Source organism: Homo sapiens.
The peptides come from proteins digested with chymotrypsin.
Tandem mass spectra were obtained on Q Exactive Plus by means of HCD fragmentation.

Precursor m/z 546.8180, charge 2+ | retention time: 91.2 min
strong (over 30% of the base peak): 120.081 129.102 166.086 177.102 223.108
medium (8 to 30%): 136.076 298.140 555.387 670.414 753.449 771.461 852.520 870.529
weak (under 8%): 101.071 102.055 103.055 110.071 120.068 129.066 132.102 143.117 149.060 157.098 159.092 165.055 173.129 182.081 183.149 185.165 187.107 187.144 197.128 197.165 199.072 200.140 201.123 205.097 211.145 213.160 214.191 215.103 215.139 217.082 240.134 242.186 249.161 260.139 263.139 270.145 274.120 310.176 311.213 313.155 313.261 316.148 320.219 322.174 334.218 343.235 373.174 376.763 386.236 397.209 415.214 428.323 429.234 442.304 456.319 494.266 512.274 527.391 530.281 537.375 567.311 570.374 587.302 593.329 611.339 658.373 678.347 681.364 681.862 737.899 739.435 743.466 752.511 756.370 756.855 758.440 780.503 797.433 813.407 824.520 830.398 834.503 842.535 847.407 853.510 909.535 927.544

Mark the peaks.
166.086 y1 +F
223.108 y2 +G
322.174 y3 +V
242.186 b2 +KL
343.235 b3 +T
456.319 b4 +I
555.387 b5 +V
670.414 b6 +D
771.461 b7 +T
386.236 b7^2
870.529 b8 +V
927.544 b9 +G
205.097 y2-H2O
537.375 b5-H2O
753.449 b7-H2O
852.520 b8-H2O
853.510 b8-NH3
909.535 b9-H2O
214.191 a2
428.323 a4
527.391 a5
743.466 a7
842.535 a8
129.102 int(VG-CO)
157.098 int(VG)
173.129 int(TV-CO)
185.165 int(IV-CO)
187.107 int(VD-CO)
187.144 int(LT-CO)
197.128 int(LT-H2O)
199.072 int(DT-H2O)
201.123 int(TV)
213.160 int(IV)
215.103 int(VD)
215.139 int(LT)
217.082 int(DT)
298.140 int(VDT-H2O)
316.148 int(VDT)
373.174 int(DTVG)
429.234 int(TIVD)
120.081 imm(F)

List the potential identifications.
  KLTIVDTVGF	99%

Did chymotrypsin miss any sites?
The peptide has 1, after L2.

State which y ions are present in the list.
y1, y2 and y3.

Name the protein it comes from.
Septin-11 (SEPTIN11, Q9NVA2), residues 95 to 104.